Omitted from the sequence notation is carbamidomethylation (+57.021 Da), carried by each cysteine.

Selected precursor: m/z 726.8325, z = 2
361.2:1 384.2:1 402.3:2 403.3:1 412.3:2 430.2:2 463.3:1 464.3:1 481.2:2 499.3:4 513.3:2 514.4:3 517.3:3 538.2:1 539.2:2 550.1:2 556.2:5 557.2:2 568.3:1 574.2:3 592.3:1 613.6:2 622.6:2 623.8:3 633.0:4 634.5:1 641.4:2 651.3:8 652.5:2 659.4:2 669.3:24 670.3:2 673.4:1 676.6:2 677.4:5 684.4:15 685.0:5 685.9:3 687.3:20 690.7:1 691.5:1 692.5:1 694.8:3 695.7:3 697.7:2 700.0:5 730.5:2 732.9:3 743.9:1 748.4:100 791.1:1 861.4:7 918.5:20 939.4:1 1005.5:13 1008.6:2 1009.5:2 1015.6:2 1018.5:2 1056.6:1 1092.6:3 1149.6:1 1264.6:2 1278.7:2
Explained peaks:
| m/z | ion |
|---|---|
| 517.3 | b(6)-H2O |
| 574.2 | b(7)-H2O |
| 633.0 | y(12)²⁺ |
| 651.3 | y(5) |
| 652.5 | y(5)+i |
| 687.3 | b(8)-H2O |
| 748.4 | y(6) |
| 861.4 | y(7) |
| 918.5 | y(8) |
| 1005.5 | y(9) |
| 1092.6 | y(10) |
| 1278.7 | b(13) |
Candidates, best first:
1. STDGSSGLPTM(ox)EVR (confident, 99%)
Elemental formula: C57H97N17O25S | Monoisotopic mass: 1451.6562 Da | Bonds covered: 8 of 13 | Taxon: Mus musculus | Precursor neutral mass: 1451.650 Da

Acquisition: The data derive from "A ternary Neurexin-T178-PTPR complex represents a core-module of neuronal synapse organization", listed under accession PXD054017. Species in the dataset: Mus musculus and Rattus norvegicus. Conditions of this sample: material: brain membrane fraction; treatment: affinity purification with anti-PTPRS; method: Orbitrap Elite, CID top10. The peptides result from digestion with trypsin. Spectra were acquired by CID fragmentation. Low-resolution MS/MS; allow 0.5 m/z on fragment masses.